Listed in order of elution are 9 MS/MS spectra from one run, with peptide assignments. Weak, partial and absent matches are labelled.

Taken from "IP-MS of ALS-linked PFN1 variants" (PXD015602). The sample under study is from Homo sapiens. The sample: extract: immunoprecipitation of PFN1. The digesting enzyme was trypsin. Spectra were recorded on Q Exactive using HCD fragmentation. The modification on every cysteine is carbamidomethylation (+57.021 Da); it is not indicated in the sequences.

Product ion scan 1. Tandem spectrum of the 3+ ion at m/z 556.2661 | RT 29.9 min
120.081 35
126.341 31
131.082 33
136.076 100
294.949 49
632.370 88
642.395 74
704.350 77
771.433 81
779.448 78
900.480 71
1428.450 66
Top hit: VCSESSTHFATLTAR (confidence 60%); other (confidence 40%)
Labelled peaks:
120.081 35 immonium F
126.341 31 unknown
131.082 33 unknown
136.076 100 unknown
294.949 49 unknown
632.370 88 y6
642.395 74 unknown
704.350 77 y13 2+
771.433 81 unknown
779.448 78 y7
900.480 71 unknown
1428.450 66 unknown

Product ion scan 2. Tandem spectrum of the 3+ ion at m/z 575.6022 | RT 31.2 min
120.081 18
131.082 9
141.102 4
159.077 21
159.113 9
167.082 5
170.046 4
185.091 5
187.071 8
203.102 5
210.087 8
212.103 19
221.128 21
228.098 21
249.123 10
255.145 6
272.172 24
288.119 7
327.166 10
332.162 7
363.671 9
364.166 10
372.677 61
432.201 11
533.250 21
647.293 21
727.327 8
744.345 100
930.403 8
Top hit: ASSVTTFTGEPNTCPR (confidence 90%)
Mods: only the fixed ones
Mass error: +0.7 ppm
Protein match: Cysteine-rich protein 2 (CRIP2, P52943)
Labelled peaks:
120.081 18 immonium F
131.082 9 a2
141.102 4 unknown
159.077 21 b2
159.113 9 unknown
167.082 5 unknown
170.046 4 unknown
185.091 5 internal TT-H2O
187.071 8 internal GE
203.102 5 internal TT
210.087 8 unknown
212.103 19 internal PN
221.128 21 internal TF-CO
228.098 21 b3-H2O
249.123 10 internal TF
255.145 6 y2-NH3
272.172 24 y2
288.119 7 internal TGE
327.166 10 b4-H2O
332.162 7 unknown
363.671 9 y6-H2O 2+
364.166 10 y6-NH3 2+
372.677 61 y6 2+
432.201 11 y3
533.250 21 y4
647.293 21 y5
727.327 8 unknown
744.345 100 y6
930.403 8 y8

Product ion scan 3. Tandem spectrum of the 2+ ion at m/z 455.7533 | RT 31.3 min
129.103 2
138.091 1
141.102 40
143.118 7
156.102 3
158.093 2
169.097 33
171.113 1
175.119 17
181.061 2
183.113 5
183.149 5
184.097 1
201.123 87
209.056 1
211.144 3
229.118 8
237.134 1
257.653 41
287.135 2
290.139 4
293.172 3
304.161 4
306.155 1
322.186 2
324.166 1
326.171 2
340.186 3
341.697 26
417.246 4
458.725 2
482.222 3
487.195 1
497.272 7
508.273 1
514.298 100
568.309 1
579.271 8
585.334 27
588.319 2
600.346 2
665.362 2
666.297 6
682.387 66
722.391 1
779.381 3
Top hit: DLPAPIER (confidence 99%)
Mods: none
Mass error: +0.1 ppm
Labelled peaks:
129.103 2 unknown
138.091 1 unknown
141.102 40 internal PA-CO
143.118 7 unknown
156.102 3 unknown
158.093 2 y1-NH3
169.097 33 internal PA
171.113 1 unknown
175.119 17 y1
181.061 2 unknown
183.113 5 unknown
183.149 5 internal LP-CO
184.097 1 unknown
201.123 87 a2
209.056 1 unknown
211.144 3 internal LP
229.118 8 b2
237.134 1 unknown
257.653 41 y4 2+
287.135 2 y2-NH3
290.139 4 unknown
293.172 3 y5 2+
304.161 4 y2
306.155 1 unknown
322.186 2 unknown
324.166 1 unknown
326.171 2 b3
340.186 3 internal PIE
341.697 26 y6 2+
417.246 4 y3
458.725 2 unknown
482.222 3 unknown
487.195 1 unknown
497.272 7 y4-NH3
508.273 1 internal PAPIE
514.298 100 y4
568.309 1 y5-NH3
579.271 8 unknown
585.334 27 y5
588.319 2 unknown
600.346 2 unknown
665.362 2 y6-NH3
666.297 6 unknown
682.387 66 y6
722.391 1 unknown
779.381 3 unknown

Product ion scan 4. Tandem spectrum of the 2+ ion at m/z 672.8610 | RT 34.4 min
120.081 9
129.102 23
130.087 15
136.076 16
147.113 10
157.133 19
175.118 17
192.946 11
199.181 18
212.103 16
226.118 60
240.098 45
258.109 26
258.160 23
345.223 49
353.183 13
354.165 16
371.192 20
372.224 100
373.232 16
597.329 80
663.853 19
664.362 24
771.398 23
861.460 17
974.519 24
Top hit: QELITYPQPQK (confidence 99%)
Mods: none
Mass error: -0.8 ppm
Protein match: RNA-binding protein 6 (RBM6, P78332)
Labelled peaks:
120.081 9 unknown
129.102 23 y1-H2O
130.087 15 y1-NH3
136.076 16 immonium Y
147.113 10 y1
157.133 19 unknown
175.118 17 unknown
192.946 11 unknown
199.181 18 unknown
212.103 16 unknown
226.118 60 internal PQ
240.098 45 b2-H2O
258.109 26 b2
258.160 23 unknown
345.223 49 unknown
353.183 13 b3-H2O
354.165 16 b3-NH3
371.192 20 b3
372.224 100 y3
373.232 16 unknown
597.329 80 y5
663.853 19 parent-H2O 2+
664.362 24 unknown
771.398 23 unknown
861.460 17 unknown
974.519 24 y8

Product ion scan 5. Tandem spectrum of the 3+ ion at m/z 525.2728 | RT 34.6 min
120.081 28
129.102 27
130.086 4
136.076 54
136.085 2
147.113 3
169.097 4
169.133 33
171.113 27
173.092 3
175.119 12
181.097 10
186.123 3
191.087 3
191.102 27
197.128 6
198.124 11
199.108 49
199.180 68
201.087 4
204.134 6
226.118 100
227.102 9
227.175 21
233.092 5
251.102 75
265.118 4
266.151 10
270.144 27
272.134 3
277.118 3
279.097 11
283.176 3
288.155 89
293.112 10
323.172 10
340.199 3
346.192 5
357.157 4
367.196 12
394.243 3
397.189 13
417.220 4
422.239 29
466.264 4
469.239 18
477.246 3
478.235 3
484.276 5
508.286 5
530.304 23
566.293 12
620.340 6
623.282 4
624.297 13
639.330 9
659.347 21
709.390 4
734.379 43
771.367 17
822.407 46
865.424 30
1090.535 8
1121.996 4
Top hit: GGKPEPPAMPQPVPTA (confidence 99%)
Mods: none
Mass error: -0.3 ppm
Protein match: Small ribosomal subunit protein uS3 (RPS3, P23396)
Labelled peaks:
120.081 28 unknown
129.102 27 unknown
130.086 4 unknown
136.076 54 unknown
136.085 2 unknown
147.113 3 unknown
169.097 4 unknown
169.133 33 unknown
171.113 27 unknown
173.092 3 y2-H2O
175.119 12 unknown
181.097 10 unknown
186.123 3 unknown
191.087 3 unknown
191.102 27 y2
197.128 6 unknown
198.124 11 unknown
199.108 49 unknown
199.180 68 unknown
201.087 4 unknown
204.134 6 unknown
226.118 100 b3-NH3
227.102 9 unknown
227.175 21 unknown
233.092 5 unknown
251.102 75 unknown
265.118 4 unknown
266.151 10 internal PPA
270.144 27 y3-H2O
272.134 3 unknown
277.118 3 unknown
279.097 11 unknown
283.176 3 internal GKP
288.155 89 y3
293.112 10 unknown
323.172 10 b4-NH3
340.199 3 b4
346.192 5 unknown
357.157 4 internal MPQ
367.196 12 unknown
394.243 3 unknown
397.189 13 internal PPAM
417.220 4 unknown
422.239 29 internal PQPV
466.264 4 y5-H2O
469.239 18 b5
477.246 3 unknown
478.235 3 unknown
484.276 5 y5
508.286 5 unknown
530.304 23 unknown
566.293 12 b6
620.340 6 internal PQPVPT
623.282 4 internal PEPPAM
624.297 13 unknown
639.330 9 unknown
659.347 21 unknown
709.390 4 y7
734.379 43 b8
771.367 17 unknown
822.407 46 unknown
865.424 30 b9
1090.535 8 b11
1121.996 4 unknown
Likely also present: LLYEIQNR, 2+, precursor 524.79. Ions: y1 175.119 | b2 227.175 | y3 417.220 | y4 530.304 | y5 659.347 | y6 822.407

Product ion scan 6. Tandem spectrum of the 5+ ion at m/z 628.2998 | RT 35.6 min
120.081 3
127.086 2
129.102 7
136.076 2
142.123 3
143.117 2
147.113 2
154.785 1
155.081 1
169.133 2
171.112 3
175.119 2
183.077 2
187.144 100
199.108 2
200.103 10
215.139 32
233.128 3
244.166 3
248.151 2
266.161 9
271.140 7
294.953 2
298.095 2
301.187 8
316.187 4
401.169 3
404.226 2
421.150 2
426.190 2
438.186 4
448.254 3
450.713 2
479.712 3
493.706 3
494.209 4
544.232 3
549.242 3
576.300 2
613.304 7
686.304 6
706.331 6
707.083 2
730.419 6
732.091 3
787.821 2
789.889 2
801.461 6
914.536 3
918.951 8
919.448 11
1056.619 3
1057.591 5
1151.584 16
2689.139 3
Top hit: TLTPGGHAEHDGQPYCHKPCYGILFGPK (confidence 90%)
Mods: only the fixed ones
Mass error: -0.7 ppm
Protein match: Cysteine-rich protein 2 (CRIP2, P52943)
Labelled peaks:
120.081 3 immonium F
127.086 2 internal PG-CO
129.102 7 y1-H2O
136.076 2 immonium Y
142.123 3 unknown
143.117 2 internal GI-CO
147.113 2 y1
154.785 1 unknown
155.081 1 internal PG
169.133 2 unknown
171.112 3 internal GI
175.119 2 unknown
183.077 2 unknown
187.144 100 a2
199.108 2 internal TP
200.103 10 unknown
215.139 32 b2
233.128 3 unknown
244.166 3 y2
248.151 2 unknown
266.161 9 internal HK
271.140 7 unknown
294.953 2 unknown
298.095 2 internal CH
301.187 8 y3
316.187 4 b3
401.169 3 unknown
404.226 2 unknown
421.150 2 internal PYC
426.190 2 internal CHK
438.186 4 unknown
448.254 3 y4
450.713 2 unknown
479.712 3 unknown
493.706 3 unknown
494.209 4 internal CYGI
544.232 3 unknown
549.242 3 internal PGGHAE
576.300 2 y10 2+
613.304 7 unknown
686.304 6 internal PYCHK
706.331 6 unknown
707.083 2 unknown
730.419 6 unknown
732.091 3 unknown
787.821 2 unknown
789.889 2 unknown
801.461 6 unknown
914.536 3 unknown
918.951 8 y15 2+
919.448 11 y15 2+ isotope
1056.619 3 unknown
1057.591 5 unknown
1151.584 16 y10
2689.139 3 unknown

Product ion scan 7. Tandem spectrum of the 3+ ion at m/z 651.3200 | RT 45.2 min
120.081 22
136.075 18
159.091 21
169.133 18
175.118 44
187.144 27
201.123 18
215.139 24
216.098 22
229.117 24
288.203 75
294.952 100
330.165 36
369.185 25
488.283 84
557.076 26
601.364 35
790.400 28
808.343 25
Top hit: LTDLASQM[Oxidation]AEM[Oxidation]QLAELR (confidence 90%)
Mods: oxidation on M8 and oxidation on M11
Mass error: -0.5 ppm
Protein match: SPATS2-like protein (SPATS2L, Q9NUQ6)
Labelled peaks:
120.081 22 unknown
136.075 18 unknown
159.091 21 unknown
169.133 18 unknown
175.118 44 y1
187.144 27 a2
201.123 18 internal DL-CO
215.139 24 b2
216.098 22 internal SQ
229.117 24 internal DL
288.203 75 y2
294.952 100 unknown
330.165 36 b3
369.185 25 unknown
488.283 84 y4
557.076 26 unknown
601.364 35 y5
790.400 28 unknown
808.343 25 unknown

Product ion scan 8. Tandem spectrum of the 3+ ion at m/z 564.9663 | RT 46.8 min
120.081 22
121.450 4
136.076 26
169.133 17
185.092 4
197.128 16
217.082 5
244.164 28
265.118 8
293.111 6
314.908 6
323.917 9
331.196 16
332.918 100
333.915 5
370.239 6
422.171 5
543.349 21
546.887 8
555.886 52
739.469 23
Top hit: YEQGFITDPVVLSPK (confidence 90%)
Mods: none
Mass error: +0.0 ppm
Protein match: Inosine-5'-monophosphate dehydrogenase 2 (IMPDH2, P12268)
Labelled peaks:
120.081 22 immonium F
121.450 4 unknown
136.076 26 immonium Y
169.133 17 internal PV-CO
185.092 4 internal SP
197.128 16 internal PV
217.082 5 internal TD
244.164 28 y2
265.118 8 a2
293.111 6 b2
314.908 6 unknown
323.917 9 unknown
331.196 16 y3
332.918 100 unknown
333.915 5 unknown
370.239 6 y7 2+
422.171 5 unknown
543.349 21 y5
546.887 8 unknown
555.886 52 unknown
739.469 23 y7

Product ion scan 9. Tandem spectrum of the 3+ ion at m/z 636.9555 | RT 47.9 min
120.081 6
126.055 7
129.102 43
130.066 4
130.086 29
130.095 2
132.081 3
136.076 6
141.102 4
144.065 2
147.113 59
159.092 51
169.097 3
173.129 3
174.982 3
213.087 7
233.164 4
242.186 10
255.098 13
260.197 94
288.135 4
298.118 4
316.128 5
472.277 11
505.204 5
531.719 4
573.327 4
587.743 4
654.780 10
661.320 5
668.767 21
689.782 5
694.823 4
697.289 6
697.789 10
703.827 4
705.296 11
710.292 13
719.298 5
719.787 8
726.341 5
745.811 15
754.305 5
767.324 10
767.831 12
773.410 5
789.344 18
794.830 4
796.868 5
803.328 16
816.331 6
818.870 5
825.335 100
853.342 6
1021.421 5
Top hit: TQCPTCCVTVTEPDLK (confidence 90%)
Mods: only the fixed ones
Mass error: +1.0 ppm
Protein match: E3 ubiquitin-protein ligase RAD18 (RAD18, Q9NS91)
Labelled peaks:
120.081 6 unknown
126.055 7 unknown
129.102 43 y1-H2O
130.066 4 unknown
130.086 29 y1-NH3
130.095 2 unknown
132.081 3 unknown
136.076 6 unknown
141.102 4 unknown
144.065 2 unknown
147.113 59 y1
159.092 51 unknown
169.097 3 unknown
173.129 3 unknown
174.982 3 unknown
213.087 7 b2-NH3
233.164 4 unknown
242.186 10 y2-H2O
255.098 13 unknown
260.197 94 y2
288.135 4 unknown
298.118 4 unknown
316.128 5 unknown
472.277 11 y4
505.204 5 unknown
531.719 4 unknown
573.327 4 unknown
587.743 4 unknown
654.780 10 unknown
661.320 5 y11 2+
668.767 21 unknown
689.782 5 unknown
694.823 4 unknown
697.289 6 unknown
697.789 10 unknown
703.827 4 unknown
705.296 11 unknown
710.292 13 unknown
719.298 5 unknown
719.787 8 unknown
726.341 5 unknown
745.811 15 unknown
754.305 5 unknown
767.324 10 unknown
767.831 12 unknown
773.410 5 unknown
789.344 18 unknown
794.830 4 unknown
796.868 5 unknown
803.328 16 unknown
816.331 6 unknown
818.870 5 unknown
825.335 100 unknown
853.342 6 unknown
1021.421 5 unknown